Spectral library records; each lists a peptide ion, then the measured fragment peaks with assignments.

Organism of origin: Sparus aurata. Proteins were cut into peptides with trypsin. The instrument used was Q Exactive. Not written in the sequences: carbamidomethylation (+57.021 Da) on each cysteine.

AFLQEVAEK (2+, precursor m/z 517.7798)
816.4410 (286) y(7), 726.3526 (28)
703.3574 (234) y(6), 686.3307 (142) y(6)-NH3
685.3471 (49) y(6)-H2O, 606.3576 (32)
597.3109 (59), 575.2998 (198) y(5)
557.2894 (29) y(5)-H2O, 509.2355 (26)
493.2732 (46), 470.2586 (30) LQEV internal
450.2429 (26), 446.2585 (131) y(4)
445.2373 (33), 422.2042 (29)
411.1843 (41), 408.7245 (51) y(7)^2+
371.1900 (87) LQE internal, 357.1746 (47) QEV internal
347.1904 (199) y(3), 343.1774 (32) y(6)-H2O^2+
341.2164 (46), 340.1474 (36)
338.1801 (46), 332.1947 (35) b(3)
303.2122 (34), 300.1532 (35) EVA internal
276.1537 (75) y(2), 261.1584 (37) FL internal
258.1435 (66) y(2)-H2O, 258.1070 (60) QE internal
242.1484 (132) LQ internal, 240.1328 (32)
233.1635 (115) FL-CO internal, 229.1170 (27) EV internal
225.1221 (42), 219.1115 (497) b(2)
201.1220 (38) EV-CO internal, 201.0858 (56) AE internal
191.1168 (999) a(2), 187.0703 (59)
175.1180 (87), 173.1275 (38)
173.0912 (27) AE-CO internal, 159.1119 (41)
159.0755 (147), 147.1120 (211) y(1)
141.0650 (26), 136.0749 (52)
131.1172 (64), 130.0856 (93) y(1)-NH3
129.1016 (209) y(1)-H2O, 120.0803 (998) imm F
110.0710 (150), 104.0527 (54)
102.0548 (85) imm E, 101.0708 (94) imm Q
88.0394 (60), 86.0965 (961) imm L/I
84.0809 (189) imm K-NH3, 84.0445 (91) imm E-H2O
74.0603 (60), 72.0811 (167) imm V
Match probability: 99%

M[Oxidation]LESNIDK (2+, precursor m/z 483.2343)
828.4067 (76), 818.4189 (36) y(7)
785.8226 (44), 739.3246 (150)
705.3359 (95) y(6), 675.3248 (138)
668.2833 (39), 604.2898 (41)
576.2963 (88) y(5), 451.2307 (154) parent-CH4SO^2+
442.0333 (35), 422.2044 (39)
414.7049 (44), 395.1924 (35)
294.1461 (38), 272.1696 (273)
262.1378 (140) y(2), 261.1253 (60) b(2)
244.1638 (94), 233.1301 (283) a(2)
228.1326 (33), 227.1737 (142)
215.1376 (36), 203.1012 (68)
201.1217 (45), 199.1791 (293)
197.1273 (45) b(2)-CH4SO, 196.4527 (44)
185.1272 (36), 185.0908 (55)
183.1117 (38), 175.1175 (85)
175.1066 (64), 173.1272 (87)
171.0750 (36), 169.1323 (162)
159.0753 (46), 157.1326 (37)
157.0961 (38), 155.0806 (35)
147.1118 (297) y(1), 143.1170 (68)
141.1012 (55), 136.0747 (56)
130.0968 (34), 130.0854 (207) y(1)-NH3
129.1015 (260) y(1)-H2O, 129.0651 (35)
126.0543 (38), 112.0866 (40)
110.0708 (61), 102.0547 (121) imm E
101.0707 (68), 98.0598 (46)
92.6123 (68), 88.0394 (51) imm D
87.3118 (37), 87.0552 (54) imm N
86.0964 (999) imm L/I, 84.0808 (306) imm K-NH3
84.0444 (165) imm E-H2O, 74.0602 (312)
72.0810 (409), 70.0654 (301)
Match probability: 99%